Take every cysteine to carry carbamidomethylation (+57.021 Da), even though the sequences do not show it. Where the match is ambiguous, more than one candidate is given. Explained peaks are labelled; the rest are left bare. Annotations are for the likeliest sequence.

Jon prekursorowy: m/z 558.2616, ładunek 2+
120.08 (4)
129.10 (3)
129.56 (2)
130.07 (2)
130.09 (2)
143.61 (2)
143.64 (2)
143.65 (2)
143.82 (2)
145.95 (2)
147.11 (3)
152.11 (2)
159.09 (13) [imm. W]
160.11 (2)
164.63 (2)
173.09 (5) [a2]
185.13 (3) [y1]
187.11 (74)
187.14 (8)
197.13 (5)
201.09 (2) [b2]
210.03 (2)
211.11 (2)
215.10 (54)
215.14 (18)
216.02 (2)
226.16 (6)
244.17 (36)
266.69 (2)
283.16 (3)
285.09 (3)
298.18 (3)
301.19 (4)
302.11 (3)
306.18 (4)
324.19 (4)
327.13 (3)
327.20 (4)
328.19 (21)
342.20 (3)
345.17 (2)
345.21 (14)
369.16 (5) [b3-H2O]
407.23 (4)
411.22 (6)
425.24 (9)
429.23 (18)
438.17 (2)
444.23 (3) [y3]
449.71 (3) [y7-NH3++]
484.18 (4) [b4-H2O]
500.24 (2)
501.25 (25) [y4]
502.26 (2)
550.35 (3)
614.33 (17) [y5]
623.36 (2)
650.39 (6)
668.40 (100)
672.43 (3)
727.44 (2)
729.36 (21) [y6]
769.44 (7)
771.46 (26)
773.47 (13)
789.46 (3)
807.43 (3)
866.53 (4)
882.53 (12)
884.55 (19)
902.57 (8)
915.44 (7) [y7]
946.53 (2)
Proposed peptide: EAWDLGVCR[+10.0083], probability 0.99
Formula: C41[13C]6H72N10[15N]4O15S; Calculated mass: 1114.5105 Da; Intensity explained: 16%; Taxon: Homo sapiens; Measured neutral mass: 1114.509 Da

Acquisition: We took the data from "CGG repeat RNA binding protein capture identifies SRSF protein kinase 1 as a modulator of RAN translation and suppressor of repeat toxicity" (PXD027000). Source organism: Homo sapiens. Sample details: strain: HEK293T; material: cells; extract: FLAG pull-down of PP7-tagged RNA. Protease for the digest: trypsin. The measurements used Orbitrap Fusion as the mass spectrometer and HCD for fragmentation.